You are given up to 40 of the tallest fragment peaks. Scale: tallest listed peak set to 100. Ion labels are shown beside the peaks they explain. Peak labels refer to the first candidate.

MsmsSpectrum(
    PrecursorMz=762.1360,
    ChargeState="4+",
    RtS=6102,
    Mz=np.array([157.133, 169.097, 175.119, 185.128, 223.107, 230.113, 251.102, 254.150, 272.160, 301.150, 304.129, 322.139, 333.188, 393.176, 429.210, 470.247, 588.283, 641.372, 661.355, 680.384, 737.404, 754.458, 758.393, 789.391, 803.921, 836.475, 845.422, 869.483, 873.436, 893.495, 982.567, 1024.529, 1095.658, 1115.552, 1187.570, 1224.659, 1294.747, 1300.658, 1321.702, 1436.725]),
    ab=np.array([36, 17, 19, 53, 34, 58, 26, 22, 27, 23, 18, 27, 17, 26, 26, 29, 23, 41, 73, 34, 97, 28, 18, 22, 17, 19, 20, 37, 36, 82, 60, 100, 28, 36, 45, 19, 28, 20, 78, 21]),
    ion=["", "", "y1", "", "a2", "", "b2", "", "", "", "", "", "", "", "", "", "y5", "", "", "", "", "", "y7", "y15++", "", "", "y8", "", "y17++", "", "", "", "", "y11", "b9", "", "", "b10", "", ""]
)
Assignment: YSILDREFYIPAPEHVAAQSAVNNQGR
Estimated confidence: 0.90
Elemental formula: C135H205N39O42; Mass error: +1.5 ppm
Likely also present: IASYATAGLDPSIMGVGPIHASR, charge 3, m/z 762.06; its peaks: 185.128 (b2); 272.160 (b3); 333.188 (y3); 470.247 (y4); 680.384 (y6); 737.404 (y7); 836.475 (y8); 893.495 (y9); 1024.529 (y10); 1321.702 (y13); 1436.725 (y14)

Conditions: The study covers Alteromonas macleodii and Ruegeria pomeroyi DSS-3. Experimental condition: strain: DSS-3; material: cells; medium: glucose + acetate. Digestion of the proteins employed trypsin. The instrument in this experiment was Orbitrap Fusion.